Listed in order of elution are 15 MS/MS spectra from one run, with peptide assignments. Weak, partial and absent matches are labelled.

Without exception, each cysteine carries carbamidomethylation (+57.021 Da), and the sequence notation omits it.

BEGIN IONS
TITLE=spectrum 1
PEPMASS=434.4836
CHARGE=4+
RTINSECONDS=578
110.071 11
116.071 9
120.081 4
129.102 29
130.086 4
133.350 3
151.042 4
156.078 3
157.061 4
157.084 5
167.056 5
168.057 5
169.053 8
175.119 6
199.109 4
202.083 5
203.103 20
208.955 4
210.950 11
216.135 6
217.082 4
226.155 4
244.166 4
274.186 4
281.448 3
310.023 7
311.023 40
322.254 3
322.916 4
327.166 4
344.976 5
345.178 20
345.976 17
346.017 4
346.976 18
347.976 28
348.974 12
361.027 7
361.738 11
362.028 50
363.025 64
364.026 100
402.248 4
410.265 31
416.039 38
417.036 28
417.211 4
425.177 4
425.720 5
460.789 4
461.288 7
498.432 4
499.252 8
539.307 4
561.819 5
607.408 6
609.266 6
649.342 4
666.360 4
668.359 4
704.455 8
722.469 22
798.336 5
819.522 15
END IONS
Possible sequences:
  KSEPGNSDTPPKRPKP 99%
Fragment ions: {"y1": 116.071, "b2-NH3": 199.109, "b2": 216.135, "y2-H2O": 226.155, "y2": 244.166, "b3-H2O": 327.166, "b3": 345.178, "y6 2+": 361.738, "y7 2+": 410.265, "y8 2+": 460.789, "b5": 499.252, "y10 2+": 561.819, "y6": 722.469, "b8-NH3": 798.336, "y7": 819.522}

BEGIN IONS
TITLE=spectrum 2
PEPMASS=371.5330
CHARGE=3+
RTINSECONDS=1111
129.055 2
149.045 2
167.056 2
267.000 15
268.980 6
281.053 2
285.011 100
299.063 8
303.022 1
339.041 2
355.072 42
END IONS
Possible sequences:
  IAKDPHFER 60%
  another sequence or form 40%
Fragment ions: -

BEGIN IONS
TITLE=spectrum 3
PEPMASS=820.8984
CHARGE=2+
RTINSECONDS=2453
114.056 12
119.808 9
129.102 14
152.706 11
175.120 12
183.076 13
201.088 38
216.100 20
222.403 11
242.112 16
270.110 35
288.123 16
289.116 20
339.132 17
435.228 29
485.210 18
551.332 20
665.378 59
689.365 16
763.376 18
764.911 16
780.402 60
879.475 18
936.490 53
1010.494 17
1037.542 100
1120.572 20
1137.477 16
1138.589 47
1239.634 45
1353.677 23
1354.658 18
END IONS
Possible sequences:
  (ac)-ASSNTTTGVDNTFRK 99%
Fragment ions: {"b1": 114.056, "y1-H2O": 129.102, "b2-H2O": 183.076, "b2": 201.088, "int. NT": 216.100, "b3-H2O": 270.110, "b3": 288.123, "int. SSN": 289.116, "y4": 551.332, "y5": 665.378, "y6-NH3": 763.376, "y6": 780.402, "y7": 879.475, "y8": 936.490, "y9": 1037.542, "y10-H2O": 1120.572, "y10": 1138.589, "y11": 1239.634, "y12": 1353.677}

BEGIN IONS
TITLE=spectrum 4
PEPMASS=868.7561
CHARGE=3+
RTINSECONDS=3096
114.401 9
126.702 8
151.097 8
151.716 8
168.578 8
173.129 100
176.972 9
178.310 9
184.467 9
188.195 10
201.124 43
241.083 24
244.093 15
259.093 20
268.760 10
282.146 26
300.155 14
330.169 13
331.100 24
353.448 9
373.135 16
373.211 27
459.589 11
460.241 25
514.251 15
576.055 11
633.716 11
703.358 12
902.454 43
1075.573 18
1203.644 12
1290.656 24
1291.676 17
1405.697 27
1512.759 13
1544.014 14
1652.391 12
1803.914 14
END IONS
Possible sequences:
  SIEEENVPTTVDSGAADTTVKSPEK 90%
Fragment ions: {"a2": 173.129, "b2": 201.124, "int. EE-H2O": 241.083, "int. EN": 244.093, "int. EE": 259.093, "int. PTT-H2O": 282.146, "int. PTT": 300.155, "b3": 330.169, "y3": 373.211, "y4": 460.241, "int. PTTVD": 514.251, "y14 2+": 703.358, "y18 2+": 902.454, "y10": 1075.573, "y12": 1203.644, "y13": 1290.656, "y14": 1405.697, "y18": 1803.914}

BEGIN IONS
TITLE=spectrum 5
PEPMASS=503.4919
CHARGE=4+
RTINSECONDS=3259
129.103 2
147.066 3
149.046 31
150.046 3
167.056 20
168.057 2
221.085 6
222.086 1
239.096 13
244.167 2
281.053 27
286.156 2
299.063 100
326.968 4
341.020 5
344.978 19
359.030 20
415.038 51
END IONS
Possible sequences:
  VWFQCEDCGESLKKPK 60%
  another sequence or form 40%
Fragment ions: {"y1-H2O": 129.103, "y2": 244.167, "b2": 286.156}

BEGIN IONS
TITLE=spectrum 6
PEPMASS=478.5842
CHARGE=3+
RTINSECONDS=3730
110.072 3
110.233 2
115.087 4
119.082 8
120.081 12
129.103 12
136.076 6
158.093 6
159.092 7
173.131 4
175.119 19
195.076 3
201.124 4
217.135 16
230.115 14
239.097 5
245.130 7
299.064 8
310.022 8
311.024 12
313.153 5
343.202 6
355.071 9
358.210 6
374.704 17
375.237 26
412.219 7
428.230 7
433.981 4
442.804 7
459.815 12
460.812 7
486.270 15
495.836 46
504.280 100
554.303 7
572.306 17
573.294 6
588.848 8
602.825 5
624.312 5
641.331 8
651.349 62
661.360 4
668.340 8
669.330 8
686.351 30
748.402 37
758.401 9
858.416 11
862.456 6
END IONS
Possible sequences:
  TQKVDNPFESIR 99%
Fragment ions: {"F immonium": 120.081, "y1-NH3": 158.093, "int. SI-CO": 173.131, "y1": 175.119, "int. SI": 201.124, "int. PF-CO": 217.135, "b2": 230.115, "int. PF": 245.130, "b3": 358.210, "y6 2+": 374.704, "y3": 375.237, "y4-H2O": 486.270, "y4": 504.280, "b5": 572.306, "y10 2+": 602.825, "y5": 651.349, "b6-H2O": 668.340, "b6-NH3": 669.330, "b6": 686.351, "y6": 748.402}

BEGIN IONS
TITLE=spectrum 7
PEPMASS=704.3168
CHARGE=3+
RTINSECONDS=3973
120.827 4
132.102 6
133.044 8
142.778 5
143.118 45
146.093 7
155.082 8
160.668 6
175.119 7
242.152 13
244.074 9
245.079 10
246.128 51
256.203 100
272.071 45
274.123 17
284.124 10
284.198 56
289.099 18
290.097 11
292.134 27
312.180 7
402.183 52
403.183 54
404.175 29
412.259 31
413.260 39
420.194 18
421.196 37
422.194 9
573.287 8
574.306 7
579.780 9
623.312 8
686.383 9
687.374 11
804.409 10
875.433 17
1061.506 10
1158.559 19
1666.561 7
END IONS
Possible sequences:
  CIIQYDCPGEATEYVHR 98%
Fragment ions: {"a1": 133.044, "y1": 175.119, "a2": 246.128, "b2": 274.123, "y2": 312.180, "y4": 574.306, "y10 2+": 579.780, "y6": 804.409, "y7": 875.433, "y9": 1061.506, "y10": 1158.559}

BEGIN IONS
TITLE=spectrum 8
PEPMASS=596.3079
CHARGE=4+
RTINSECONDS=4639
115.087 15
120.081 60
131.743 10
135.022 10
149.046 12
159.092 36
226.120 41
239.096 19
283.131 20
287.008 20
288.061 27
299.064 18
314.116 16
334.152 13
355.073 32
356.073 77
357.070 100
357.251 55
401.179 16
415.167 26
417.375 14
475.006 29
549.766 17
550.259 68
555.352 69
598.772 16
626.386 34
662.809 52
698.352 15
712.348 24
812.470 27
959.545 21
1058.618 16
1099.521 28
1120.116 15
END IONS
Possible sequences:
  REDSQKEPEPQVFWAPTPLK 90%
Fragment ions: {"F immonium": 120.081, "W immonium": 159.092, "int. PQ": 226.120, "y3": 357.251, "b3": 401.179, "b9 2+": 550.259, "y5": 555.352, "b10 2+": 598.772, "y6": 626.386, "b11 2+": 662.809, "int. PEPQVF": 698.352, "b12 2+": 712.348, "y7": 812.470, "y8": 959.545, "y9": 1058.618, "b9": 1099.521}

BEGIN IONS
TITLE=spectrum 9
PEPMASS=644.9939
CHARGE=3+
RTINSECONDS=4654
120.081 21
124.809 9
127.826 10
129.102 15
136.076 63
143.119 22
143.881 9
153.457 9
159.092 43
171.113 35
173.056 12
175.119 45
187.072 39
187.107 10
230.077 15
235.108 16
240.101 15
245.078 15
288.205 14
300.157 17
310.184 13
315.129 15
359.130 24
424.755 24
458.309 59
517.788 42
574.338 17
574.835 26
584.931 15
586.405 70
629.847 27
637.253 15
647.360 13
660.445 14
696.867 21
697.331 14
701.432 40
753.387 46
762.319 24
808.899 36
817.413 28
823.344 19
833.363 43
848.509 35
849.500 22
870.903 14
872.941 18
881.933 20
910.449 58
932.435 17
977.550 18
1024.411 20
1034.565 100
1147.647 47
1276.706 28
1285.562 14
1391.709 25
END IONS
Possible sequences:
  IGEQNDELGEFDKGIIR 99%
Fragment ions: {"F immonium": 120.081, "a2": 143.119, "b2": 171.113, "y1": 175.119, "int. GE": 187.072, "int. ND": 230.077, "int. DE": 245.078, "y2": 288.205, "b3": 300.157, "int. GEQ": 315.129, "y7 2+": 424.755, "y4": 458.309, "y9 2+": 517.788, "y10 2+": 574.338, "y5": 586.405, "y11-H2O 2+": 629.847, "y6": 701.432, "y13 2+": 753.387, "y14-NH3 2+": 808.899, "y14 2+": 817.413, "y7": 848.509, "y15-H2O 2+": 872.941, "y15 2+": 881.933, "y16 2+": 910.449, "y8": 977.550, "y9": 1034.565, "y10": 1147.647, "y11": 1276.706, "y12": 1391.709}

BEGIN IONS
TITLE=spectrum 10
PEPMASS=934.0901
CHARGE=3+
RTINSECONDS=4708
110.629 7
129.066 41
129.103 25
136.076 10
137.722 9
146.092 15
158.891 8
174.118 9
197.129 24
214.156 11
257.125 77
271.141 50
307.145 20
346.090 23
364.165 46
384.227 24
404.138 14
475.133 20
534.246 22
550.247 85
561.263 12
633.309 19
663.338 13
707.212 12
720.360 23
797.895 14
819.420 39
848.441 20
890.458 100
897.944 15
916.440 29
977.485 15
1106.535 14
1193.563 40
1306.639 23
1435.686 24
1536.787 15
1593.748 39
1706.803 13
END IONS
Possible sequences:
  GAQIDDDEYSIGTELSEESKVEEEK 99%
Fragment ions: {"b2": 129.066, "y1-H2O": 129.103, "Y immonium": 136.076, "b3": 257.125, "int. DDD": 346.090, "int. DDDE": 475.133, "y4": 534.246, "y5": 633.309, "y7": 848.441, "y8": 977.485, "y9": 1106.535, "y10": 1193.563, "y11": 1306.639, "y12": 1435.686, "y14": 1593.748, "y15": 1706.803}

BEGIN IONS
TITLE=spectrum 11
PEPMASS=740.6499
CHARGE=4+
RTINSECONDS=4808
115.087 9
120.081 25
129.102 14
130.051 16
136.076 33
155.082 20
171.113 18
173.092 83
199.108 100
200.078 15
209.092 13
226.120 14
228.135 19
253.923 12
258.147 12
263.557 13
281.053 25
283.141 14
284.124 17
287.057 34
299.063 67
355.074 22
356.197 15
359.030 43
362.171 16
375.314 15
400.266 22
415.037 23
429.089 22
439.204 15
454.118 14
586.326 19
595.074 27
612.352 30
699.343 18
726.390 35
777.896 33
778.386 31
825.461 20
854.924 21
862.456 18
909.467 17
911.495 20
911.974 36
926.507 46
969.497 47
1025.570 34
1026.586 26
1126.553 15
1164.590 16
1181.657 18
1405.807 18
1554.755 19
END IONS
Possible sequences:
  ERANEVKEGLEEAVPGIIVTVNPDKPR 90%
Fragment ions: {"y4 2+": 258.147, "y3": 400.266, "y5": 612.352, "b6": 699.343, "y6": 726.390, "b14 2+": 777.896, "y7": 825.461, "b16 2+": 854.924, "y8-NH3": 909.467, "y8": 926.507, "y9": 1025.570, "y13": 1405.807, "b14": 1554.755}

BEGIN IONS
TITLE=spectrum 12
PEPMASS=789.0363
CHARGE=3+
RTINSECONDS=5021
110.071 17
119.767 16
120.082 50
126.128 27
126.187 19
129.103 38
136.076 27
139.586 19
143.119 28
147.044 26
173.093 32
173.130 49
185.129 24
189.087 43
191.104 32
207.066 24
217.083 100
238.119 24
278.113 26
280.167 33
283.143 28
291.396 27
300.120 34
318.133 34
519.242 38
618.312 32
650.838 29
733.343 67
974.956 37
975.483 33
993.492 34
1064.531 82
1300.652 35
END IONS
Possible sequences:
  TDTVDNNFSAHVAFLDVADGEK 90%
Fragment ions: {"H immonium": 110.071, "F immonium": 120.082, "y1-H2O": 129.103, "a2": 189.087, "b2": 217.083, "b3-H2O": 300.120, "b3": 318.133, "y5": 519.242, "y6": 618.312, "y12 2+": 650.838, "y7": 733.343, "y18 2+": 974.956, "y9-H2O": 975.483, "y9": 993.492, "y10": 1064.531, "y12": 1300.652}

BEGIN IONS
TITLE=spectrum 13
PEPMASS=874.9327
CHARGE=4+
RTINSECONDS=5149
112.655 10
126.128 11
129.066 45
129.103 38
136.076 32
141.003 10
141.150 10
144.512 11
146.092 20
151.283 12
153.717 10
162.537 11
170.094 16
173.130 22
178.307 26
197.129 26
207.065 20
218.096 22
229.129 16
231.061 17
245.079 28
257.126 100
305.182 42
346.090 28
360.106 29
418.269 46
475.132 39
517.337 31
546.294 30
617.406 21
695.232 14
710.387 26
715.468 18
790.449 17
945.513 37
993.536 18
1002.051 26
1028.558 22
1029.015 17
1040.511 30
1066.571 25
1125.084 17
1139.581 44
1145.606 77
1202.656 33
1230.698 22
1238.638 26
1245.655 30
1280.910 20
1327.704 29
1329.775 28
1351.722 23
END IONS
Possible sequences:
  GAQIDDDEYSIGTELSEESKVEEEKVVVITGK 90%
Fragment ions: {"b2": 129.066, "y1-H2O": 129.103, "Y immonium": 136.076, "a3": 229.129, "int. DD": 231.061, "int. DE": 245.079, "b3": 257.126, "y3": 305.182, "int. DDD": 346.090, "int. DDE": 360.106, "y4": 418.269, "int. DDDE": 475.132, "y5": 517.337, "y7": 715.468, "y17 2+": 945.513, "y18-NH3 2+": 993.536, "y18 2+": 1002.051, "y19 2+": 1066.571, "y21 2+": 1145.606, "y11": 1230.698, "y23 2+": 1245.655, "y12": 1329.775}

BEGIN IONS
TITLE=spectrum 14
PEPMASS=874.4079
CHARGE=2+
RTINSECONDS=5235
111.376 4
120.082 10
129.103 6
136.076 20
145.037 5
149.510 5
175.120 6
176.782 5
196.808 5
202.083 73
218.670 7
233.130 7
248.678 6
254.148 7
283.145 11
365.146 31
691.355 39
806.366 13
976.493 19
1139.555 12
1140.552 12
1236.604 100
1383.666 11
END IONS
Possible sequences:
  SNYFPYGIDFGGPTGR 99%
Fragment ions: {"F immonium": 120.082, "Y immonium": 136.076, "y1": 175.120, "b2": 202.083, "b3": 365.146, "y7": 691.355, "y10": 976.493, "y11": 1139.555, "y11 isotope": 1140.552, "y12": 1236.604, "y13": 1383.666}

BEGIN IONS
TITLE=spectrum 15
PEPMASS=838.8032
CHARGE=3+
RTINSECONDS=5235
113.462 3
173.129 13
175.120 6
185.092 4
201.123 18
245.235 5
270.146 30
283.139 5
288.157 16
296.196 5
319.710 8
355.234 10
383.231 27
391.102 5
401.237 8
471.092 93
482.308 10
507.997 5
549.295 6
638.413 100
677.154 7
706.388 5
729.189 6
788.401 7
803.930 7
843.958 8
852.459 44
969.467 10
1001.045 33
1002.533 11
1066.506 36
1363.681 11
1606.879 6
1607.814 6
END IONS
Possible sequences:
  SLSLLPSLPPPSEVVTGSDPRPIR 90%
Fragment ions: {"a2": 173.129, "y1": 175.120, "int. PS": 185.092, "b2": 201.123, "b3-H2O": 270.146, "b3": 288.157, "y5 2+": 319.710, "b4-H2O": 383.231, "b4": 401.237, "y5": 638.413, "y15 2+": 803.930, "y16-NH3 2+": 843.958, "y16 2+": 852.459, "y19 2+": 1001.045, "y15": 1606.879}

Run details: Species: Arabidopsis thaliana. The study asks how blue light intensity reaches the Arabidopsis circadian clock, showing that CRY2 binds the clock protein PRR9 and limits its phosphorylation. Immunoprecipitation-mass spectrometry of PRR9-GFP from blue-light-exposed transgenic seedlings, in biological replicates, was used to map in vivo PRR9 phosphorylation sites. Enzyme: trypsin. The spectra come from Orbitrap Fusion Lumos, and fragmentation was by HCD.